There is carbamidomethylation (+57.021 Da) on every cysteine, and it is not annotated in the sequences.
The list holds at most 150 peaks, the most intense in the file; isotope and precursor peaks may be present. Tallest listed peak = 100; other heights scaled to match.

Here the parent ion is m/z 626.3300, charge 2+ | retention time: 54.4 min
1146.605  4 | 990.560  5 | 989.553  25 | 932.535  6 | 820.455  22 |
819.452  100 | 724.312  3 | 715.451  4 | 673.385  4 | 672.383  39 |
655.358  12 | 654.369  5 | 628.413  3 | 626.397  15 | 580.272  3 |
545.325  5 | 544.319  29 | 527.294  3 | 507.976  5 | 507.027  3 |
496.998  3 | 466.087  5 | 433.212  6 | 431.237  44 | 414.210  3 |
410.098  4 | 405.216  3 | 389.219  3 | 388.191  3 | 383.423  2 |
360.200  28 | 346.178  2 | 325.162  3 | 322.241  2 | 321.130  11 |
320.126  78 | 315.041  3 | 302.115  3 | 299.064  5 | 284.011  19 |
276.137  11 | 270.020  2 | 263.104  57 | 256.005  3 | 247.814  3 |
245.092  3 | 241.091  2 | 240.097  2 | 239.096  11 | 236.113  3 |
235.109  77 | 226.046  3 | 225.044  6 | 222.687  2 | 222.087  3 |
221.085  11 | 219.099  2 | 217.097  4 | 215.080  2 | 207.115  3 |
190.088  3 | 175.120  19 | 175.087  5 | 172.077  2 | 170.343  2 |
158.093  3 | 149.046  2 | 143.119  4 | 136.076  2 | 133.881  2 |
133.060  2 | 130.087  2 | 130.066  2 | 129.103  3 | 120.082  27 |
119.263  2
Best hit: DFGLFQLAGQR (prob. 0.99)
Precursor error: +3.7 ppm
Cleavages seen: 8 of 10
From protein: Glomulin (GLMN, Q92990)
Ions assigned: 120.082 [immonium F], 158.093 [y1-NH3], 175.120 [y1], 235.109 [a2], 236.113 [a2 isotope], 245.092 [b2-H2O], 263.104 [b2], 276.137 [int. FQ], 302.115 [b3-H2O], 320.126 [b3], 321.130 [b3 isotope], 360.200 [y3], 389.219 [int. LFQ], 405.216 [a4], 414.210 [y4-NH3], 431.237 [y4], 433.212 [b4], 527.294 [y5-NH3], 544.319 [y5], 545.325 [y5 isotope], 580.272 [b5], 655.358 [y6-NH3], 672.383 [y6], 673.385 [y6 isotope], 819.452 [y7], 820.455 [y7 isotope], 932.535 [y8], 989.553 [y9], 990.560 [y9 isotope]

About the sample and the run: The sample was taken from Homo sapiens. How were the ions fragmented? By HCD.